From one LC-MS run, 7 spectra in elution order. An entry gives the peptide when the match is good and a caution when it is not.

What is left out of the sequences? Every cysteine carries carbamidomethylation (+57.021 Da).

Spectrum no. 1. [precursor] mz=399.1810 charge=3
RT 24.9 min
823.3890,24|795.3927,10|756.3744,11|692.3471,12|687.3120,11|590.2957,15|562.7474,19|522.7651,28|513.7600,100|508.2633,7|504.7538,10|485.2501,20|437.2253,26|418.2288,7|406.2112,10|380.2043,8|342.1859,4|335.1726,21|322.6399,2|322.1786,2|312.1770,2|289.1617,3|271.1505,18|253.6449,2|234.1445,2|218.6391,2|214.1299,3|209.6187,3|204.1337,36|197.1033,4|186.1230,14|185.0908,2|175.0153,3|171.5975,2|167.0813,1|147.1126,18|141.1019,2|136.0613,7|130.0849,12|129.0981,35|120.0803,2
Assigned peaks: 147.11 y1 +K | 204.13 y2 +G | 335.17 y3 +M | 406.21 y4 +A | 590.30 y6 +PS | 562.75 y11++ | 342.19 b4 | 171.60 b4++ | 130.08 y1-NH3 | 186.12 y2-H2O | 756.37 y8-H3PO4 | 485.25 y10-H3PO4++ | 513.76 y11-H3PO4++ | 508.26 b6-H3PO4 | 692.35 b8-H3PO4 | 167.08 PS-H2O internal | 185.09 PS internal | 214.13 GR internal | 271.15 GGR internal
Best hit: AGGRPS[+79.9663]PSAMGK
Assignment confidence: 99%
Mass error: -0.4 ppm | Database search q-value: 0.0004 | Precursor neutral mass: 1194.521 Da

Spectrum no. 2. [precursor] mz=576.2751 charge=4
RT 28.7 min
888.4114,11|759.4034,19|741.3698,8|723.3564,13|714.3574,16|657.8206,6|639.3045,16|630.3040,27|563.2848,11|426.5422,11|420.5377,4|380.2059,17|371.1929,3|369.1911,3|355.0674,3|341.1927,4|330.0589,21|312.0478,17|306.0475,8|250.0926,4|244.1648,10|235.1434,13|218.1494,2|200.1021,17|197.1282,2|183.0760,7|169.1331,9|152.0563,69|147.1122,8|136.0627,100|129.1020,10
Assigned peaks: 147.11 y1 +K | 244.16 y2 +P | 563.28 y5 +STM | 759.40 y7 +PV | 380.21 y7++ | 341.19 b3 +PSR | 129.10 y1-H2O | 741.37 b7-H3PO4 | 371.19 b7-H3PO4++ | 639.30 b13-H3PO4++ | 723.36 b15-H3PO4++
Best hit: PSRPPS[+79.9663]HPSAHGSPAPVSTMPK
Assignment confidence: 65%
Competing matches: PSRPPSHPSAHGS[+79.9663]PAPVSTMPK - 15%; anything else - 20%
Precursor neutral mass: 2301.071 Da

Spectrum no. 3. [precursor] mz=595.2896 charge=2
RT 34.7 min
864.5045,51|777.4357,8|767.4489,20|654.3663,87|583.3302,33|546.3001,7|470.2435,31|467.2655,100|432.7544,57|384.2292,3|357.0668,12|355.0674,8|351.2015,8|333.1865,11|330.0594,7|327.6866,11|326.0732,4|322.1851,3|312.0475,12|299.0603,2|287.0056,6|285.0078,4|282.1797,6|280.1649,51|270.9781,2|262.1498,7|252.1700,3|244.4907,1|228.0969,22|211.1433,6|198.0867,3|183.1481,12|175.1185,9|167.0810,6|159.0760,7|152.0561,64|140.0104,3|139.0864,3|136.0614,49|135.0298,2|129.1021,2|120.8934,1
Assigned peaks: 175.12 y1 +R | 262.15 y2 +S | 333.19 y3 +A | 470.24 y4 +H | 583.33 y5 +L | 654.37 y6 +A | 327.69 y6++ | 767.45 y7 +L | 384.23 y7++ | 864.50 y8 +P | 432.75 y8++ | 159.08 b2 +SA | 326.07 b3 +S[+79.9663] | 467.27 y9-H3PO4++ | 228.10 b3-H3PO4 | 546.30 precursor-H3PO4++ | 183.15 PL-CO internal | 211.14 PL internal | 282.18 PLA internal | 322.19 ALH internal
Best hit: SAS[+79.9663]PLALHASR
Assignment confidence: 99%
Mass error: -0.5 ppm | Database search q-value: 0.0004 | Precursor neutral mass: 1188.565 Da

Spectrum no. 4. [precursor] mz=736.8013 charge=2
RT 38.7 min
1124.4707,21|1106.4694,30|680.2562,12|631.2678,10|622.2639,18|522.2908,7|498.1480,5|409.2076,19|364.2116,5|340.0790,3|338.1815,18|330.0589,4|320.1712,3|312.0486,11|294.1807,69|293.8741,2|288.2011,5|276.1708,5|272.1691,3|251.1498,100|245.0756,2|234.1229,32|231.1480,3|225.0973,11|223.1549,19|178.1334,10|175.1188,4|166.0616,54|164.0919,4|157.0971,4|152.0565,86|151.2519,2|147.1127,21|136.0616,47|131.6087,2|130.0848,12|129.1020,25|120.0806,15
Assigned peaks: 147.11 y1 +K | 294.18 y2 +F | 409.21 y3 +D | 522.29 y4 +I | 680.26 y11++ | 251.15 b2 +IH | 338.18 b3 +S | 129.10 y1-H2O | 130.08 y1-NH3 | 276.17 y2-H2O | 1124.47 y10-H3PO4 | 631.27 y11-H3PO4++ | 320.17 b3-H2O | 223.15 a2 | 225.10 HS internal | 245.08 DE internal | 120.08 imm. F
Best hit: IHSSS[+79.9663]DDEIDFK
Assignment confidence: 55%
Competing matches: IHSS[+79.9663]SDDEIDFK - 35%; IHS[+79.9663]SSDDEIDFK - 5%
Precursor neutral mass: 1471.588 Da

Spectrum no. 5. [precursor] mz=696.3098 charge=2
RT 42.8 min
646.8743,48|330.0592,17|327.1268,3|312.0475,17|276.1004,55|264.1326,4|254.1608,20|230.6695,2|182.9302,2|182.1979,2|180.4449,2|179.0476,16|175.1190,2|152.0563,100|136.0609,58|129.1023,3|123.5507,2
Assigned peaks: none
Best hit: unassigned
Precursor neutral mass: 1390.605 Da

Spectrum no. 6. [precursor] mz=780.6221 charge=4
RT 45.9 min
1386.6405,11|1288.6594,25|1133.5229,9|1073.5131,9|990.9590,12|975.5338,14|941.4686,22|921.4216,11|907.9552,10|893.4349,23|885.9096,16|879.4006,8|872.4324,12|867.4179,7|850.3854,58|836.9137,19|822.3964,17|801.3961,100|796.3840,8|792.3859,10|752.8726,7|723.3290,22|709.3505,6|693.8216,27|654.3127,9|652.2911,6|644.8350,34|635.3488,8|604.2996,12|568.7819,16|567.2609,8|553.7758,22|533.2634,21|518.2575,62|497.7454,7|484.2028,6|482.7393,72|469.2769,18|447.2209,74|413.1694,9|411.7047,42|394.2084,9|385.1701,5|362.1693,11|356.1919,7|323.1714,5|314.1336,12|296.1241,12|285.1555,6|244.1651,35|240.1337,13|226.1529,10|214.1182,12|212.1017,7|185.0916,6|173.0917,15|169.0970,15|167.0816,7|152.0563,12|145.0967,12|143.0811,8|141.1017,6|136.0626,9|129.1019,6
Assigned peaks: 244.17 y2 +PK | 469.28 y4 +PQ | 1073.51 y9 | 1386.64 y12 +PSE | 693.82 y12++ | 850.39 y15++ +PSE | 567.26 y15+++ | 885.91 y16++ +A | 921.42 y17++ +A | 173.09 b2 +TA | 709.35 b8 | 129.10 y1-H2O | 226.15 y2-H2O | 635.35 y6-H3PO4 | 975.53 y9-H3PO4 | 1288.66 y12-H3PO4 | 644.84 y12-H3PO4++ | 752.87 y14-H3PO4++ | 801.40 y15-H3PO4++ | 836.91 y16-H3PO4++ | 872.43 y17-H3PO4++ | 907.96 y18-H3PO4++ | 323.17 b4-H2O | 394.21 b5-H2O | 145.10 a2 | 141.10 AP-CO internal | 143.08 AA internal | 167.08 PS-H2O internal | 169.10 AP internal | 185.09 PS internal | 214.12 AAA internal | 240.13 APA internal | 285.16 AAAA internal | 296.12 PSE-H2O internal | 314.13 PSE internal | 385.17 APSE internal | 413.17 PAED internal | 484.20 PAEDA internal
Best hit: TAPAAPAEDAVAAAAAAPSEPSEPSRPS[+79.9663]PQPK
Assignment confidence: 85%
Competing matches: TAPAAPAEDAVAAAAAAPSEPSEPS[+79.9663]RPSPQPK - 5%
Mass error: -0.5 ppm | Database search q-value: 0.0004 | Precursor neutral mass: 3118.459 Da

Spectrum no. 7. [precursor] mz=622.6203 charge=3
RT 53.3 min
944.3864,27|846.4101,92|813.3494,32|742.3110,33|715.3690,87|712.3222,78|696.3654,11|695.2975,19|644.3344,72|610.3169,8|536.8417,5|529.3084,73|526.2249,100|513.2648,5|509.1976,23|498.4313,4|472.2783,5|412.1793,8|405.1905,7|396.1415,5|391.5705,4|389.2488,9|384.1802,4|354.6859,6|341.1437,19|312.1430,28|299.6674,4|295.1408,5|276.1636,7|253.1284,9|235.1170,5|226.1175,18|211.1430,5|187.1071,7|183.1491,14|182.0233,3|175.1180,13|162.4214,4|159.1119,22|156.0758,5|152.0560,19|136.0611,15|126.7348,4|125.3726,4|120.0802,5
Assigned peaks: 175.12 y1 +R | 276.16 y2 +T | 389.25 y3 +L | 742.31 y6 +N[+0.9840]GT[+79.9663] | 813.35 y7 +A | 944.39 y8 +M | 187.11 b2 +VS | 712.32 b7 | 529.31 y5-H3PO4 | 644.33 y6-H3PO4 | 715.37 y7-H3PO4 | 846.41 y8-H3PO4 | 695.30 b7-NH3 | 159.11 a2 | 183.15 PL-CO internal | 211.14 PL internal | 226.12 PQ internal | 341.14 PQD internal | 412.18 PQDA internal | 526.22 PQDAN internal
Best hit: VSPQDANPLMAN[+0.9840]GT[+79.9663]LTR
Assignment confidence: 65%
Competing matches: anything else - 35%
Precursor neutral mass: 1864.839 Da

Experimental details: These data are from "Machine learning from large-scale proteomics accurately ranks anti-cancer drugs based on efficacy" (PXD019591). Source species: Homo sapiens. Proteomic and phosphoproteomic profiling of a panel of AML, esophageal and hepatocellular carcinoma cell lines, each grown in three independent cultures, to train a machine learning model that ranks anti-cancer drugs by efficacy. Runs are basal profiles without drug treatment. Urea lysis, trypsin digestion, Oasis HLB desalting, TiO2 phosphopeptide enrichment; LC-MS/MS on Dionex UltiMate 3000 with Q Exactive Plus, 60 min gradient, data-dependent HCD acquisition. Experimental condition: material: cancer cell line. The digesting enzyme was trypsin. The data come from Q Exactive Plus.